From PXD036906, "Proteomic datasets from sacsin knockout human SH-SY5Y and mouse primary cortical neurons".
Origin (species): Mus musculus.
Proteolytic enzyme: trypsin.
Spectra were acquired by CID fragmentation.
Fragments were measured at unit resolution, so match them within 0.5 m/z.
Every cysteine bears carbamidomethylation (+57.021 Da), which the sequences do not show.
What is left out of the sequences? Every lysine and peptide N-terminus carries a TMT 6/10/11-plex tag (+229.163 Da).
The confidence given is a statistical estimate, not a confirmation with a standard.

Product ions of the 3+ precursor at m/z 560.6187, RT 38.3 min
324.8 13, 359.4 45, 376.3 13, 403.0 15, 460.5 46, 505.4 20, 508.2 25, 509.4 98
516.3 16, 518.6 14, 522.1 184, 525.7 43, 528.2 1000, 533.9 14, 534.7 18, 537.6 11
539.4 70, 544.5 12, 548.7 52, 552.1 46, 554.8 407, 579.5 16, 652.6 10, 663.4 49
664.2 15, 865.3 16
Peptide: RYVS(+79.97)SDGTEK
Match probability: 90%
Other candidates: RYVSS(+79.97)DGTEK [5%]
PTMs: phosphorylation on S4 | Elemental formula: C63[13C]8H117N16[15N]2O26P | Theoretical neutral mass: 1678.8333 Da | Cleavages seen: 1 of 9 | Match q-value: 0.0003 | From protein: Ankyrin-2 (Ank2, Q8C8R3) | Protein positions: 3847-3856 | Observed mass: 1678.834 Da
Fragment ions (top candidate):
- y4, 663.4
- b6^2, 509.4
- b6-H3PO4^2, 460.5
- b8-H3PO4^2, 539.4
- p-H3PO4^3, 528.2
- p-H2O^3, 554.8
- y4+i, 664.2